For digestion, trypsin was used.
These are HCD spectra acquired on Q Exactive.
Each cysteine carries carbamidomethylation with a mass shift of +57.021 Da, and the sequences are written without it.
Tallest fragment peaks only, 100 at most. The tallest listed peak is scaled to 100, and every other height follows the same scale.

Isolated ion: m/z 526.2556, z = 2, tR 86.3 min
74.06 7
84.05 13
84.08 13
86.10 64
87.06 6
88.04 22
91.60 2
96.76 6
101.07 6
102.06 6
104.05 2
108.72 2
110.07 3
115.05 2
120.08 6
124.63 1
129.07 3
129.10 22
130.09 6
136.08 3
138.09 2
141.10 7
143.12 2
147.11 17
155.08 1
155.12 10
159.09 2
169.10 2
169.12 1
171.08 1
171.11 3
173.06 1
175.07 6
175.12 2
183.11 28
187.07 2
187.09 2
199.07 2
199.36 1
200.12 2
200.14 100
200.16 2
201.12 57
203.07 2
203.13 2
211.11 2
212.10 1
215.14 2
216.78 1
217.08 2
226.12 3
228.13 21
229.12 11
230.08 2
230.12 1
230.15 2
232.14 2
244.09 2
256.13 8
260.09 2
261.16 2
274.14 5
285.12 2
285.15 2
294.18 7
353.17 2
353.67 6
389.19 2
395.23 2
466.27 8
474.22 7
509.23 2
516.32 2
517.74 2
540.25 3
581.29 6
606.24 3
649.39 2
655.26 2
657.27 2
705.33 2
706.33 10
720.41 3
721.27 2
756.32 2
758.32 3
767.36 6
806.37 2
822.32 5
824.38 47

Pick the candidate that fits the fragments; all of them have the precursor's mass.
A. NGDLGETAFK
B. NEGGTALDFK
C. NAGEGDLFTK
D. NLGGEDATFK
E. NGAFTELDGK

It is D, NLGGEDATFK. Ion types: b and y; matched: 4 for A, 4 for B, 3 for C, 9 for D and 1 for E.

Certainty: almost certain
Identified fragments:
T immonium	74.06
E-H2O immonium	84.05
K-NH3 immonium	84.08
L/I immonium	86.10
a1	87.06
D immonium	88.04
E immonium	102.06
int GG	115.05
F immonium	120.08
y1-H2O	129.10
y1-NH3	130.09
int LG-CO	143.12
y1	147.11
int LG	171.11
int GE	187.07
a2	200.14
b2-NH3	211.11
b2	228.13
int GGE	244.09
b3	285.15
y2	294.18
y3	395.23
y4	466.27
prec-NH3^2	517.74
y5	581.29
y7	767.36
y8-H2O	806.37
y8	824.38